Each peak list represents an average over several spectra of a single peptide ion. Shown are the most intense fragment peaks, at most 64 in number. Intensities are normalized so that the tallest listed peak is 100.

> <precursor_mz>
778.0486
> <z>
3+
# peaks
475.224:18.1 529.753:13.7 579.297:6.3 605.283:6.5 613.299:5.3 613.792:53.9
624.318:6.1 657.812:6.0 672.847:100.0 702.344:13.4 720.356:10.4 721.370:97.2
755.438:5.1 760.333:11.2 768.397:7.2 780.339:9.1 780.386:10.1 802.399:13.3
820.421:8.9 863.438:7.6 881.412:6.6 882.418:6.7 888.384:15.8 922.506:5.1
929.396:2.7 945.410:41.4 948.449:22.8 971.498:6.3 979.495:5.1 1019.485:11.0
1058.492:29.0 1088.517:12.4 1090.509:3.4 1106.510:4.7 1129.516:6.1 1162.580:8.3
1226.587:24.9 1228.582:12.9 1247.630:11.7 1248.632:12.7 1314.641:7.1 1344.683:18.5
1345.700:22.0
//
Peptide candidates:
  M(+15.99)LTVTASVEASPAIGQM(+15.99)YFQR, near certain, 99%
Monoisotopic mass: 2331.1239 Da | Share of listed intensity explained: 43% | Backbone bonds with an ion: 10 of 20
Marked peaks: 529.753 -> y8++ | 605.283 -> y10-NH3++ | 613.299 -> y4 | 613.792 -> y10++ | 702.344 -> b7-H2O | 720.356 -> b7 | 760.333 -> y5 | 881.412 -> y7-CH4SO | 882.418 -> y7-CH4SO iso1 | 888.384 -> y6 | 945.410 -> y7 | 948.449 -> b9 | 1019.485 -> b10 | 1058.492 -> y8 | 1088.517 -> b11-H2O | 1106.510 -> b11 | 1129.516 -> y9 | 1162.580 -> y10-CH4SO | 1226.587 -> y10

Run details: The sample under study is from Zea mays. The fragmentation method was CID.